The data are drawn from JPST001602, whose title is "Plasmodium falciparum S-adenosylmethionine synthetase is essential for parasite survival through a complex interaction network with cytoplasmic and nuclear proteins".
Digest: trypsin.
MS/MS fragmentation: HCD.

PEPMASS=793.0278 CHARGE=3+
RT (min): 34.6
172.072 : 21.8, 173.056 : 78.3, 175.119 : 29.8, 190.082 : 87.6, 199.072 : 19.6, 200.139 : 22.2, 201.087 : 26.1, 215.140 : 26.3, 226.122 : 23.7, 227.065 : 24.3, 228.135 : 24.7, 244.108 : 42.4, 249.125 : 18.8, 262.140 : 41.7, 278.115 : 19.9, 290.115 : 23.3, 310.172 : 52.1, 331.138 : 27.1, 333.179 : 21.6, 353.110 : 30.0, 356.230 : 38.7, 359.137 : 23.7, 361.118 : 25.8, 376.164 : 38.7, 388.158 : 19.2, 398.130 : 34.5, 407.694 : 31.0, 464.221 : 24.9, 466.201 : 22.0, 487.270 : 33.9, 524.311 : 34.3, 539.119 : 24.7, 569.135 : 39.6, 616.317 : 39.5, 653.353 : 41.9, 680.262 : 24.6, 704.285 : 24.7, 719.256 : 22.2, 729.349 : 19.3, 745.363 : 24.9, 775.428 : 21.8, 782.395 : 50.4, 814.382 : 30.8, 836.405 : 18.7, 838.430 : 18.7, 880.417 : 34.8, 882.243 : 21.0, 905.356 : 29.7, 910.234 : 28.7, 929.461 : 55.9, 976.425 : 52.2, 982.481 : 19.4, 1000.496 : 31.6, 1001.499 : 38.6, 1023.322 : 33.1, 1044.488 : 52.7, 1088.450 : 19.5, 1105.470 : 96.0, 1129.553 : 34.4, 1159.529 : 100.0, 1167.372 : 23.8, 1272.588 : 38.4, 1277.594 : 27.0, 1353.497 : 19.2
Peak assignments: y2 +YK = 310.172, y4 +TL = 524.311, y5 +E = 653.353, y6 +E = 782.395, y7 +F = 929.461, y8 +D = 1044.488, y9 +D = 1159.529, y10 +L = 1272.588, b3 +KNI = 356.230, b4 +M = 487.270, b5 +E = 616.317, b6 +E = 745.363, b8 +C[Carbamidomethyl]A = 976.425, b9 +E = 1105.470, b2-NH3 = 226.122, b9-NH3 = 1088.450, internal EC[Carbamidomethyl]A = 361.118
Best match: KNIMEEC[Carbamidomethyl]AELDDFEETLYK
Confidence: 99%
PTMs: carbamidomethylation on C7; Formula: C102H157N23O38S2; Calculated monoisotopic mass: 2376.0501 Da; Precursor error: +4.8 ppm; Matched intensity: 36%; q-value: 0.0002; Measured neutral mass: 2376.062 Da